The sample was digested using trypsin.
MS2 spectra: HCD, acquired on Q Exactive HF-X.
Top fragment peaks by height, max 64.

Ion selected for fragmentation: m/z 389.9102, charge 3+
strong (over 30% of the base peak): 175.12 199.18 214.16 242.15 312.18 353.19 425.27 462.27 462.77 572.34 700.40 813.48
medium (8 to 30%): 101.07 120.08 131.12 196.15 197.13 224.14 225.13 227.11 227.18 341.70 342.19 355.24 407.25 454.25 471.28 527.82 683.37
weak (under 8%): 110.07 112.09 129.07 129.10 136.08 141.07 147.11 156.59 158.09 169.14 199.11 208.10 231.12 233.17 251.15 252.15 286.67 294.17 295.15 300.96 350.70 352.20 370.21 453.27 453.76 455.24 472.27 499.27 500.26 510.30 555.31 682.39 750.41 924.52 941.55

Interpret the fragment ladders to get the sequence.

Neutral mass 1166.709 Da (precursor m/z 389.9102, 3+).

y ions read from the C-terminal end; the starting point is water plus a proton (19.018):
y1 175.12: +156.10 = R
y2 312.18: +137.06 = H
y3 425.27: +113.09 = L/I
y4 572.34: +147.07 = F
y5 700.40: +128.06 = Q
y6 813.48: +113.08 = L/I
y7 941.55: +128.07 = Q
Gap between the last y ion and the whole peptide (MH+): 226.17 = tentatively L/I + L/I

b-ion series, N-terminus onward, starting at 1.007 (a proton):
b2 227.18: +226.17 = tentatively L/I + L/I
b3 355.24: +128.06 = Q

That gives [226.17]QLQFLHR; these steps do not settle the rest. Leu and Ile weigh the same, so both are written L.

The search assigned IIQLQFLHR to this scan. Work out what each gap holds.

226.17 = II (calculated 226.168)
Whole peptide: calculated 1166.692 Da, measured 1166.709.

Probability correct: 99%
Peak labels:
a2: 199.18
y4: 572.34
y7-NH3++: 462.77
y5: 700.40
y2: 312.18
y1: 175.12
internal IQ: 242.15
y6: 813.48
y3: 425.27
internal IQ-CO: 214.16
imm Q: 101.07
y5-NH3++: 342.19
imm F: 120.08
b2: 227.18
y5-NH3: 683.37
b3: 355.24
y6++: 407.25
y7++: 471.28
y8++: 527.82
imm H: 110.07
y2-NH3: 295.15
internal QLQ: 370.21
y5++: 350.70
y7-NH3: 924.52
y7: 941.55
y4++: 286.67
imm R-NH3: 112.09
y4-NH3: 555.31
y2++: 156.59
internal LH: 251.15
y2-H2O: 294.17
y1-NH3: 158.09